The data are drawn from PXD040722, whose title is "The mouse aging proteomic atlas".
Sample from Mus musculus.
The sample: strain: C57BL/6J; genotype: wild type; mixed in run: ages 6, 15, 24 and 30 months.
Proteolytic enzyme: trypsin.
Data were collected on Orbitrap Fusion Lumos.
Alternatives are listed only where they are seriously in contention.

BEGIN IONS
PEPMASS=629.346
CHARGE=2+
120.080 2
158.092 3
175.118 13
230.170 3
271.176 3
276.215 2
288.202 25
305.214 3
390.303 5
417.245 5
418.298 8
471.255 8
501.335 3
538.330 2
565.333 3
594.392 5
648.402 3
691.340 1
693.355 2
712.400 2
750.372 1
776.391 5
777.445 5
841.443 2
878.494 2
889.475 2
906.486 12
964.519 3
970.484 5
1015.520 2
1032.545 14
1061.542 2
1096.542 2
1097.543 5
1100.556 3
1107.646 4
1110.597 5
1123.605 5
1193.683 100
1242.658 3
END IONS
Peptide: (+304.21)-LM(+15.99)FEELR, 99%
Mods: a TMTpro tag on the N-terminus and oxidation on M2
Monoisotopic mass: 1256.6759 Da
Intensity explained: 38%
Backbone bonds with an ion: 6 of 6
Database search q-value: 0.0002
Protein: RNA-splicing ligase RtcB homolog (Rtcb, Q99LF4)
Organism: Mus musculus
Residues the ladder does not order: none
Assigned peaks:
imm. F: 120.080
y1-NH3: 158.092
y1: 175.118
y2-NH3: 271.176
y2: 288.202
cleaved tag: 305.214
a1: 390.303
y3: 417.245
b1: 418.298
b2-CH4SO: 501.335
b2: 565.333
b3-CH4SO: 648.402
y5: 693.355
b3: 712.400
y6-CH4SO: 776.391
b4-CH4SO: 777.445
b4: 841.443
b5-CH4SO: 906.486
b5: 970.484